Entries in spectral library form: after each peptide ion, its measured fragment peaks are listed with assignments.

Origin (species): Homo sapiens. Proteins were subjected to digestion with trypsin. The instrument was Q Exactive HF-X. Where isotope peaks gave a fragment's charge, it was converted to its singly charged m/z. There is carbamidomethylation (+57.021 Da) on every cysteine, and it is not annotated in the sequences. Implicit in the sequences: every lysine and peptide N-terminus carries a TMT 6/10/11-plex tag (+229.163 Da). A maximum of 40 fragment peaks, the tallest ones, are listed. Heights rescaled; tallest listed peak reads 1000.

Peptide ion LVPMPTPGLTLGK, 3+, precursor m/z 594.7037
133.043 (184); 155.082 (360) internal PG; 155.118 (47); 171.113 (94) internal GL; 181.097 (70) internal PT-H2O; 187.144 (84); 199.108 (68) internal PT; 230.170 (448) cleaved tag
240.171 (80); 246.127 (55); 248.181 (60); 268.166 (157) internal PGL; 315.112 (73); 315.259 (113) a1; 337.187 (112); 343.107 (955)
343.254 (414) b1; 351.203 (217); 365.182 (132); 369.213 (69) internal TPGL; 376.276 (875) y1; 414.328 (93) a2; 428.196 (171); 433.297 (1000) y2
442.323 (977) b2; 456.191 (273); 489.360 (452); 539.376 (150) b3; 546.381 (406) y3; 620.401 (448); 642.421 (154) a4; 647.429 (367) y4
670.416 (738) b4; 733.485 (240); 760.513 (50) y5; 817.535 (107) y6; 840.522 (76) a6; 868.517 (229) b6; 896.576 (59) y7-H2O; 914.588 (159) y7
ID confidence: 0.99

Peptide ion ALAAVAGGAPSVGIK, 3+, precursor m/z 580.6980
110.071 (71); 120.081 (43); 136.076 (27); 157.097 (137) internal VG; 159.092 (97); 159.113 (25); 167.081 (179) internal PS-H2O; 175.119 (26)
185.092 (210) internal PS; 186.087 (109) internal AGG; 188.160 (25); 230.170 (284) cleaved tag; 248.181 (92); 256.166 (34) internal LAA; 266.150 (98) internal PSV-H2O; 284.159 (35) internal PSV
301.207 (106) b1; 341.182 (77) internal PSVG; 376.276 (596) y1; 414.291 (134) b2; 485.328 (298) b3; 489.359 (222) y2; 506.283 (79); 528.371 (49) y3-H2O
546.381 (917) y3; 556.365 (1000) b4; 607.293 (77); 627.439 (60) y4-H2O; 645.450 (270) y4; 655.434 (961) b5; 714.471 (31) y5-H2O; 726.471 (535) b6
732.482 (311) y5; 742.467 (43); 783.492 (347) b7; 829.535 (553) y6; 840.514 (443) b8; 872.560 (35); 883.556 (55) a9; 911.551 (203) b9
ID confidence: 0.99